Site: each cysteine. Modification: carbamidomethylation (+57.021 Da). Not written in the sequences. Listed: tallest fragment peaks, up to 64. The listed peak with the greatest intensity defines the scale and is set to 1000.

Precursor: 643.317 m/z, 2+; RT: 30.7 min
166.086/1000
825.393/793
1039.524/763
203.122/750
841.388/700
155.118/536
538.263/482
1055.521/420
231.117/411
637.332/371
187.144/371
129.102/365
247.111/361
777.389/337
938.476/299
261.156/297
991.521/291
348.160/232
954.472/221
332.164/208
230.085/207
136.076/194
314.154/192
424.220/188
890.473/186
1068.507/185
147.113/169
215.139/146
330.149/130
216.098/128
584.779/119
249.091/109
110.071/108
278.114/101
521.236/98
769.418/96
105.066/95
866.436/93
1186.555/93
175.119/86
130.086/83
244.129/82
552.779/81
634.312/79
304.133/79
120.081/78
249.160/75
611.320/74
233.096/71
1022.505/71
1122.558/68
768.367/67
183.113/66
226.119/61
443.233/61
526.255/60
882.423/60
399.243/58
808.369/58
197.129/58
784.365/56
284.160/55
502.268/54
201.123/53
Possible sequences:
#1 VM[+15.9949]TLGMVNYNK (98%)
Elemental formula: C55H92N14O17S2 | Calculated monoisotopic mass: 1284.6206 Da | Residues whose order the peaks leave open: none
Peak identities:
825.393  y7
1039.524  y9
538.263  y4
637.332  y5
129.102  y1-H2O
247.111  b2
938.476  y8
261.156  y2
348.160  b3
136.076  imm Y
424.220  y3
147.113  y1
330.149  b3-H2O
584.779  y10-H2O++
521.236  y4-NH3
1186.555  y10
130.086  y1-NH3
244.129  y2-NH3
634.312  prec-H2O++
611.320  prec-CH4SO++
1022.505  y9-NH3
1122.558  y10-CH4SO
768.367  y6
183.113  b2-CH4SO
443.233  b4-H2O
808.369  y7-NH3
284.160  b3-CH4SO

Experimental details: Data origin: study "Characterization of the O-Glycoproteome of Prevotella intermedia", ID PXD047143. Sample: Prevotella intermedia ATCC 25611 = DSM 20706. Sample conditions: strain: ATCC 25611. enzyme=trypsin. Recorded on Orbitrap Fusion Lumos.